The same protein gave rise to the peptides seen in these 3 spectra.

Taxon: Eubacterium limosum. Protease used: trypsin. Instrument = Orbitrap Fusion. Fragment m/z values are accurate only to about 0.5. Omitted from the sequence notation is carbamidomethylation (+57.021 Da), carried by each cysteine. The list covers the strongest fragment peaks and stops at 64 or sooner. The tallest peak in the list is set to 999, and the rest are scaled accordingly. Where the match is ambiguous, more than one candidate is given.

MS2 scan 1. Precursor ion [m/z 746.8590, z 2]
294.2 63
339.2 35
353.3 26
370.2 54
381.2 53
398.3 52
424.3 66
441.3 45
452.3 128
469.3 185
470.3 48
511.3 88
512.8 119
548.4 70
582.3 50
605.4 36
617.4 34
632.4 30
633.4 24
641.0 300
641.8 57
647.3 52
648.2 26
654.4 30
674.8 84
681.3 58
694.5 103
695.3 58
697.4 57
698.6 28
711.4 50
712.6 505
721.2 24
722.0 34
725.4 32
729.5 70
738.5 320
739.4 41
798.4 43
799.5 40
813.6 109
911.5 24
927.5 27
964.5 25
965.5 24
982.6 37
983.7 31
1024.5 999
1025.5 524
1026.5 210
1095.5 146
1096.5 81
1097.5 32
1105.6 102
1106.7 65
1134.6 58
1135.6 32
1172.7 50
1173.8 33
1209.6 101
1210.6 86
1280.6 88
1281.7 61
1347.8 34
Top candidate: VLANAPESEAGCFK
P(correct): 99%
Peak identities:
1024.5 y9
1025.5 y9 13C
641.0 y12²⁺
469.3 b5
1095.5 y10
452.3 b5-NH3
512.8 y9²⁺
1209.6 y11
511.3 y4
1280.6 y12
1210.6 y11 13C
1096.5 y10 13C
548.4 b6-H2O
294.2 y2
1281.7 y12 13C
697.4 y13²⁺
381.2 b4-NH3
398.3 b4
711.4 y6
582.3 y5
470.3 b5 13C
441.3 a5
798.4 y7
982.6 b10
605.4 y11²⁺
927.5 y8
964.5 b10-H2O
911.5 b9

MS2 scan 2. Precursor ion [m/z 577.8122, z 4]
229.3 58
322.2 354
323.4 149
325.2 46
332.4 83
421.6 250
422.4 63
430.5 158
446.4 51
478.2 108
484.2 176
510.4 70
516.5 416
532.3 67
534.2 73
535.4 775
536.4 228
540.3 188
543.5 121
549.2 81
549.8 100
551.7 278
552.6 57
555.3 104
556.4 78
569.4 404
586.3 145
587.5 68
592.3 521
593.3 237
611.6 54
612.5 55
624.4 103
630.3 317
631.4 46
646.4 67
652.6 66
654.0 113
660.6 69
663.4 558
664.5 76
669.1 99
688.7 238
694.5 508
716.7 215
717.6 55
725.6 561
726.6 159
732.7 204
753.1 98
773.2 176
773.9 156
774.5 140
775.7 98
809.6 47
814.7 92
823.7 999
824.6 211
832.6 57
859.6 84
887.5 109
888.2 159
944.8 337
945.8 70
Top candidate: LDTSDVKPTEHILPVQNVFR
P(correct): 99%
Peak identities:
823.7 b15²⁺
535.4 y4
725.6 b13²⁺
663.4 y5
592.3 b16³⁺
694.5 y18³⁺
516.5 b14³⁺
322.2 y2
944.8 b17²⁺
630.3 b17³⁺
536.4 y4 13C
732.7 y19³⁺
484.2 b13³⁺
430.5 y7²⁺
773.9 b14²⁺
887.5 b16²⁺
669.1 b12²⁺
814.7 b15-H2O²⁺
859.6 y7
332.4 y5²⁺
664.5 y5 13C
532.3 b5
646.4 y5-NH3
229.3 b2

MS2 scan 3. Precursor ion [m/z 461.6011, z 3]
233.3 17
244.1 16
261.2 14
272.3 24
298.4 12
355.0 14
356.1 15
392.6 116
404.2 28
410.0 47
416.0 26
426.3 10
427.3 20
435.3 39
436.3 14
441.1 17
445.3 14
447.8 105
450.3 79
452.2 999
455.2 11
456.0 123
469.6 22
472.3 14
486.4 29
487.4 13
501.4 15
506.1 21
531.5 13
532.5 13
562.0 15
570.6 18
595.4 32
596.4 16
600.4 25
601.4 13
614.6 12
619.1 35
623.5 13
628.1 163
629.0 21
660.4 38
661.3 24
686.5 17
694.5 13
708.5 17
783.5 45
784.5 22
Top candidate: KDEVKPSLPIEK
P(correct): 99%
Peak identities:
628.1 y11²⁺
456.0 p-H2O³⁺
392.6 y7²⁺ or b7²⁺
783.5 y7
486.4 y4
600.4 b5
506.1 y9²⁺

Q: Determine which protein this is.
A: Aspartyl/glutamyl-tRNA(Asn/Gln) amidotransferase subunit C (gatC, A0A0U3G1G9).

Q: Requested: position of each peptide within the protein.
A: LDTSDVKPTEHILPVQNVFR (44-63), KDEVKPSLPIEK (64-75), VLANAPESEAGCFK (76-89).

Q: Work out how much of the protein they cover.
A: 46 out of 95 residues (48%).